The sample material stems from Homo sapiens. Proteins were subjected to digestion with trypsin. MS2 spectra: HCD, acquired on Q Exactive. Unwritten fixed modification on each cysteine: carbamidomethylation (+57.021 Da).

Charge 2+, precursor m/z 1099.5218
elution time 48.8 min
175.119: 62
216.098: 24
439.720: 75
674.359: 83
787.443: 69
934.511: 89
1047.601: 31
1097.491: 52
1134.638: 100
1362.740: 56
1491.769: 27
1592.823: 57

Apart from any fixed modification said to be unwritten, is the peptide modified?
Yes; oxidation on M5.

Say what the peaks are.
175.119 y1; 674.359 y6; 787.443 y7; 934.511 y8; 1047.601 y9; 1134.638 y10; 1362.740 y12; 1491.769 y13; 1592.823 y14; 216.098 b2

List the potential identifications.
SQDQM[+15.9949]TEDLSLFLGNNTIR
Estimated confidence: high